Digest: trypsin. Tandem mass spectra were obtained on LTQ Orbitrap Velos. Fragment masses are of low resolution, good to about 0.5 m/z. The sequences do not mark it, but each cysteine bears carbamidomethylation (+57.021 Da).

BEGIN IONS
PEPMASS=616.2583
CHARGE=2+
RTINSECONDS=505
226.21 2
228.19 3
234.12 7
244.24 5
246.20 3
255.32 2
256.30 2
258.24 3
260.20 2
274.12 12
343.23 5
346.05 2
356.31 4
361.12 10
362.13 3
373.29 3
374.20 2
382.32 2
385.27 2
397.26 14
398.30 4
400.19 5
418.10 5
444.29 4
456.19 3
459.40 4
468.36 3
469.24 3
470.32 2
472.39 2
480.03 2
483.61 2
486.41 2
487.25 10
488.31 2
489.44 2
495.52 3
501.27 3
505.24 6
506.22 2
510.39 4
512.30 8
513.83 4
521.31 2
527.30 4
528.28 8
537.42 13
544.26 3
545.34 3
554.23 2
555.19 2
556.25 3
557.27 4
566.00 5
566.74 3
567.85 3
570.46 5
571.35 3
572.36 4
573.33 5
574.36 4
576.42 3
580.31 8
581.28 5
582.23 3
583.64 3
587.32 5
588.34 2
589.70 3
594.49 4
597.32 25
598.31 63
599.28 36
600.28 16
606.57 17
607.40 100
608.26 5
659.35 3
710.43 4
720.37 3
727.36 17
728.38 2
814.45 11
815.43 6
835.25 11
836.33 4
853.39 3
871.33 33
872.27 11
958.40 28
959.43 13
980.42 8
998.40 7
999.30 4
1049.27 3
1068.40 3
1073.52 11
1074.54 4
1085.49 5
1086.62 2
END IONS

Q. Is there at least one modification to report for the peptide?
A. No modifications to list.

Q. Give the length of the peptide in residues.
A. Residues: 12.

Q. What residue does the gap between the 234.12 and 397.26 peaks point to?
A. The residue matching the gap of 163.14 is tyrosine (Y), residue mass 163.06.

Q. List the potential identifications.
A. TGDSGSQSDYSK (very strong, 99%)

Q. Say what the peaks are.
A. 234.12 -> y(2); 397.26 -> y(3); 512.30 -> y(4); 727.36 -> y(6); 814.45 -> y(7); 871.33 -> y(8); 958.40 -> y(9); 1073.52 -> y(10); 537.42 -> y(10)++; 274.12 -> b(3); 361.12 -> b(4); 418.10 -> b(5); 505.24 -> b(6); 720.37 -> b(8); 835.25 -> b(9); 998.40 -> b(10); 1085.49 -> b(11); 853.39 -> y(8)-H2O; 528.28 -> y(10)-H2O++; 343.23 -> b(4)-H2O; 400.19 -> b(5)-H2O; 487.25 -> b(6)-H2O; 980.42 -> b(10)-H2O; 1068.40 -> b(11)-NH3; 246.20 -> a(3); 607.40 -> precursor-H2O++; 362.13 -> b(4) 13C; 398.30 -> y(3) 13C; 488.31 -> b(6)-H2O 13C; 506.22 -> b(6) 13C; 728.38 -> y(6) 13C; 815.43 -> y(7) 13C; 836.33 -> b(9) 13C; 872.27 -> y(8) 13C; 959.43 -> y(9) 13C; 999.30 -> b(10) 13C; 1074.54 -> y(10) 13C; 1086.62 -> b(11) 13C

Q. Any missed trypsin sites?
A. None present.

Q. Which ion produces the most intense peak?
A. The identity of the m/z 607.40 peak is precursor-H2O++: the whole peptide after loss of water.